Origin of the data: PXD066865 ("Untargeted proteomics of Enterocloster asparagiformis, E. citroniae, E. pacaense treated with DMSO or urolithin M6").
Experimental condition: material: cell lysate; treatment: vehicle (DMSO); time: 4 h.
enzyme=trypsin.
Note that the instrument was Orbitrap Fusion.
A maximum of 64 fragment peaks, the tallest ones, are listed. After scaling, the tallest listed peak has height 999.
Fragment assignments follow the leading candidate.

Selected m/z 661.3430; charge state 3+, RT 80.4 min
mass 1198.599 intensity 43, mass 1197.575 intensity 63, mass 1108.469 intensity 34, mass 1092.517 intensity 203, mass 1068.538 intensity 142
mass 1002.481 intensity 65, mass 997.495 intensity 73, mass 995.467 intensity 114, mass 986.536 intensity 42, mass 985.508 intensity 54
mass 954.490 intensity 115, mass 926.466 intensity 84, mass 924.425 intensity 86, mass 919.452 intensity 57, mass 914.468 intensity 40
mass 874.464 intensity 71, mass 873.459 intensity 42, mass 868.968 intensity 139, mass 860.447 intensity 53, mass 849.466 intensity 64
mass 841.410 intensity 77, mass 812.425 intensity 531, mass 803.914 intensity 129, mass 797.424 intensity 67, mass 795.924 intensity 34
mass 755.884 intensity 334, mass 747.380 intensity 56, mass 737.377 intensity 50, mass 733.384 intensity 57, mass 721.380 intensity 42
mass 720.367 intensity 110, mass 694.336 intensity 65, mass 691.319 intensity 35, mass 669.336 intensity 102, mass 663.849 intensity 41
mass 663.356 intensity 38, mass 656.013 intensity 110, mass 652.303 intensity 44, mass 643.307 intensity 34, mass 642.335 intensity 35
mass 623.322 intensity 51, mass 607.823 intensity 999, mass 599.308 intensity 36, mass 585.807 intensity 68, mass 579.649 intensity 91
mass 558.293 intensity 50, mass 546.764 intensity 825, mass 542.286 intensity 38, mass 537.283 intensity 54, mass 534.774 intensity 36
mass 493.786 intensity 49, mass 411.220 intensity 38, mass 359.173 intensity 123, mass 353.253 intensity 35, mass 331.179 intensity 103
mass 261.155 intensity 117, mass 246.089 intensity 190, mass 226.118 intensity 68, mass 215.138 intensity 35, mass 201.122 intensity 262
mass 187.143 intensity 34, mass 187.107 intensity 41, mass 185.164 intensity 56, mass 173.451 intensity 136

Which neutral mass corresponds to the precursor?
Neutral mass = 3 × (m/z − 1.00728) = 1981.007 Da.

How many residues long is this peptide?
The peptide is 18 residues long.

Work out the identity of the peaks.
y2 +NK 261.155, y5 +FNF 669.336, y6 +K 797.424, y7 +E 926.466, y8 +A 997.495, y9 +A 1068.538, y9^2+ 534.774, y10 +E 1197.575, y12^2+ +NK 720.367, y13^2+ +A 755.884, y14^2+ +L 812.425, y15^2+ +I 868.968, y15^3+ 579.649, y16^3+ +M 623.322, y17^3+ +G 642.335, b3 +GGM 246.089, b4 +I 359.173, b9 914.468, b10 +A 985.508, y5-NH3 652.303, y13-NH3^2+ 747.380, y14-NH3^2+ 803.914, y15-NH3^2+ 860.447, y17-NH3^2+ 954.490, a4 331.179, int KFNF 537.283

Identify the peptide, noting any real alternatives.
1. GGMILANKEAAEKFNFNK: firm